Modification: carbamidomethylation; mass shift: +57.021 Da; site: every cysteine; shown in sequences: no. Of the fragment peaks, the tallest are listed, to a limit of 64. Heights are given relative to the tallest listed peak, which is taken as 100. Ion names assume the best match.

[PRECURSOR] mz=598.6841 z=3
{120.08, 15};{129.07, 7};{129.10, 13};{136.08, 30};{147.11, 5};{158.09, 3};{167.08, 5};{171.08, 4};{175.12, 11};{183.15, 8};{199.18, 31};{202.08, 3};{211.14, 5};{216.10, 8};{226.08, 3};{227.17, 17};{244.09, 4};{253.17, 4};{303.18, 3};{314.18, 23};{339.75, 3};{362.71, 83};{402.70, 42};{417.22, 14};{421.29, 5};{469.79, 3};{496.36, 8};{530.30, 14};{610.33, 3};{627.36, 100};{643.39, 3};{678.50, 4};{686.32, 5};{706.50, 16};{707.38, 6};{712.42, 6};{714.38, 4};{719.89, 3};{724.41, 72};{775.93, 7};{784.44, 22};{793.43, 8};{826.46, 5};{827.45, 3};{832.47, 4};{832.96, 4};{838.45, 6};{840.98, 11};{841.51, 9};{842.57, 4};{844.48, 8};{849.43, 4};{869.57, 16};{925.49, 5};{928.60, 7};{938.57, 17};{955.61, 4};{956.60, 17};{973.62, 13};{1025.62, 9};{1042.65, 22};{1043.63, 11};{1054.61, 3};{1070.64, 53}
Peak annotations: 175.12 (y1 +R), 303.18 (y3 +GA), 417.22 (y4 +N), 530.30 (y5 +I), 627.36 (y6 +P), 314.18 (y6(2+)), 724.41 (y7 +P), 362.71 (y7(2+)), 838.45 (y8 +N), 925.49 (y9 +S), 784.44 (y14(2+)), 840.98 (y15(2+) +L), 227.17 (b2 +IL), 496.36 (b4 +IR), 706.50 (b6 +PL), 869.57 (b7 +Y), 956.60 (b8 +S), 1070.64 (b9 +N), 158.09 (y1-NH3), 610.33 (y6-NH3), 707.38 (y7-NH3), 775.93 (y14-NH3(2+)), 832.47 (y15-NH3(2+)), 938.57 (b8-H2O), 469.79 (b8-H2O(2+)), 199.18 (a2), 928.60 (a8), 1042.65 (a9), 129.07 (int(GA)), 183.15 (int(PL-CO)), 202.08 (int(SN)), 211.14 (int(PL)), 136.08 (immonium Y)
First choice: ILIRPLYSNPPINGAR
How sure: 99%
Modified residues: none; Molecular formula: C82H136N24O21; Monoisotopic mass: 1793.0312 Da; Share of listed intensity explained: 75%; Bond coverage: 12 of 15; Observed mass: 1793.030 Da; Residues the ladder does not order: I3-R4, P5-L6, G14-A15

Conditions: Digestion of the proteins employed trypsin. Data were collected on Q Exactive HF.